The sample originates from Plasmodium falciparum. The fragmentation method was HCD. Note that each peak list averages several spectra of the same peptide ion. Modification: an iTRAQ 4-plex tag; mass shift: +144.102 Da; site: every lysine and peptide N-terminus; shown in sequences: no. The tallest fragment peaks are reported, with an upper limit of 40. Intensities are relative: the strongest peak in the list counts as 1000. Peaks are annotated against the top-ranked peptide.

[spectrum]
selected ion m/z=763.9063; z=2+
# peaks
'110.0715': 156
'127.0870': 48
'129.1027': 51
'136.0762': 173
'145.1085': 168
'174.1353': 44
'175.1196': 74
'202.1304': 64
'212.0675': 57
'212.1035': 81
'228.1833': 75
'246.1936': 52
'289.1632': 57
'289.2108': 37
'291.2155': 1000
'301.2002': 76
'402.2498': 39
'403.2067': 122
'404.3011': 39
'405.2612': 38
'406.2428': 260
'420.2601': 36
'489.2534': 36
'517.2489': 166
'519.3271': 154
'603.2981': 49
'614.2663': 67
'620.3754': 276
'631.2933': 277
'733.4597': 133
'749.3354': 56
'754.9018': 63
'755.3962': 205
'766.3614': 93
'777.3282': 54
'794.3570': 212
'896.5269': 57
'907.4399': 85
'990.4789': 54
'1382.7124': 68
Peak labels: 291.2155 = y1; 406.2428 = y2; 519.3271 = y3; 620.3754 = y4; 733.4597 = y5; 896.5269 = y6; 202.1304 = b1; 289.1632 = b2; 403.2067 = b3; 517.2489 = b4; 631.2933 = b5; 794.3570 = b6; 907.4399 = b7; 614.2663 = b5-NH3; 777.3282 = b6-NH3; 990.4789 = b8-H2O; 174.1353 = a1; 489.2534 = a4; 603.2981 = a5; 766.3614 = a6; 754.9018 = prec-H2O++; 755.3962 = prec-NH3++; 136.0762 = imm. Y; 145.1085 = whole tag
Top candidate: GSNNNYLTIDK
Certainty: 0.99
PTMs: only the fixed ones; Formula: C60[13C]6H107N17[15N]2O22; Residues the ladder does not order: none